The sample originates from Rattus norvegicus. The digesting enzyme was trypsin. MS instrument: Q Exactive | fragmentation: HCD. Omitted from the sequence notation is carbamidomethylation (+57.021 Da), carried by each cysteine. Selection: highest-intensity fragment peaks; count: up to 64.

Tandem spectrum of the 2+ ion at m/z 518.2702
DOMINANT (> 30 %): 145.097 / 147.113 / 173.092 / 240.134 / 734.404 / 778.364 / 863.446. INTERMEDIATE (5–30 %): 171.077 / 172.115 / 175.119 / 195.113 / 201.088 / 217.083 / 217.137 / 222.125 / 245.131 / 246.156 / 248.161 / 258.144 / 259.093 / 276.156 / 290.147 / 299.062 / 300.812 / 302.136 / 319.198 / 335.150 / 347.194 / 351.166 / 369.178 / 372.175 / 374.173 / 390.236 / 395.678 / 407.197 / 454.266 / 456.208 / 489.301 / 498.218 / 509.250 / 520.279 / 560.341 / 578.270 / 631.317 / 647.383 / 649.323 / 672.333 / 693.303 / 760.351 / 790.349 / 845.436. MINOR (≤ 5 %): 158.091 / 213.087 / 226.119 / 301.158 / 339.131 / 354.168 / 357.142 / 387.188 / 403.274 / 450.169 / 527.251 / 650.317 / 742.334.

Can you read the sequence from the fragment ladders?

A neutral mass of 1034.526 Da follows from the precursor at m/z 518.2702 with charge 2+.

Stepping through the y ions from the C-terminus, beginning from water plus a proton (19.018):
y1 147.113: +128.095 = K
y2 248.161: +101.048 = T
y3 319.198: +71.037 = A
y4 390.236: +71.038 = A
y5 489.301: +99.065 = V
y6 560.341: +71.040 = A
y7 647.383: +87.042 = S
y8 734.404: +87.021 = S
y9 863.446: +129.042 = E
Going from the last y ion to the whole peptide (MH+): 172.09 = a gap consistent with A + T

The b series goes from the N-terminus, and its starting value is a proton (1.007):
b2 173.092: +172.085 = a gap consistent with A + T
b3 302.136: +129.044 = E

Combined: (172.085 Da)ESSAVAATK. These steps give only the mass of each gap.

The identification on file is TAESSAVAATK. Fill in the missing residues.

The gap of 172.085 is TA, calculated 172.085.
Its calculated mass is 1034.524 Da, and the precursor gives 1034.526.

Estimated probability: 0.99
Fragment matches: a2 at 145.097, y1 at 147.113, b2 at 173.092, internal AE at 201.088, internal ES at 217.083, internal SAV-H2O at 240.134, y2 at 248.161, internal SAV at 258.144, b3 at 302.136, y3 at 319.198, y4 at 390.236, y5 at 489.301, y6 at 560.341, y7 at 647.383, y8 at 734.404, y9-H2O at 845.436, y9 at 863.446